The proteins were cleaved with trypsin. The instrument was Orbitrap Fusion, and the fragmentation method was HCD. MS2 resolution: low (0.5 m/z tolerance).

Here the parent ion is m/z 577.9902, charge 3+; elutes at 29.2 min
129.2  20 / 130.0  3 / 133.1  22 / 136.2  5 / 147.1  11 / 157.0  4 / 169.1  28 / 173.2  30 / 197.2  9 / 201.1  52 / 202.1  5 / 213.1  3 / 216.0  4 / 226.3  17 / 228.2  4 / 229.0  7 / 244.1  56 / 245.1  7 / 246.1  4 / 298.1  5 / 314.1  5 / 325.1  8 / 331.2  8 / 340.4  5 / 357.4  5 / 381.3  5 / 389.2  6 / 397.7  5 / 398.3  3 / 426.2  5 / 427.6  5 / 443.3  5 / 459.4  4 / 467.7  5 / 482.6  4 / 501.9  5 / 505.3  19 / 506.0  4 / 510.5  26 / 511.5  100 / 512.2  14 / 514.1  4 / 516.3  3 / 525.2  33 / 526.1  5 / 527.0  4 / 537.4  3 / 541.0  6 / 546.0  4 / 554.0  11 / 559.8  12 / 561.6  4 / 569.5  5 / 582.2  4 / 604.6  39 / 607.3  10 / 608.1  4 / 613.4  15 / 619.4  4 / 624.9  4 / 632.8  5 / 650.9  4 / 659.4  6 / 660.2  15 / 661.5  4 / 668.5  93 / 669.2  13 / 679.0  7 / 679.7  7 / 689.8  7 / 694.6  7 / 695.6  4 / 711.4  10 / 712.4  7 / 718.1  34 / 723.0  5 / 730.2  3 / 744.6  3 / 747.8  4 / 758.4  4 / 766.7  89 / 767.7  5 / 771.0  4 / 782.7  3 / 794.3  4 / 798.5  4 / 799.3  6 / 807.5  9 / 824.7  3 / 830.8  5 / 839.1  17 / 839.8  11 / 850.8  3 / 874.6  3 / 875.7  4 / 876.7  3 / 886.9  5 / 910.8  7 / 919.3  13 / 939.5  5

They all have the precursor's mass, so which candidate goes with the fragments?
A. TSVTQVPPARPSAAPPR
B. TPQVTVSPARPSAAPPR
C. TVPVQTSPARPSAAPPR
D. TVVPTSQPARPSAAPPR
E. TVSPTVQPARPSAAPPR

C

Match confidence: confident
Ions assigned: y5 or y15+++ = 511.5; y13++ = 668.5; y15++ = 766.7; b2 = 201.1; y12++ = 604.6; y14++ = 718.1; b5 = 525.2; a2 = 173.2; y10++ or b10-H2O++ = 510.5; y11++ = 554.0; b3 = 298.1; b5 isotope = 526.1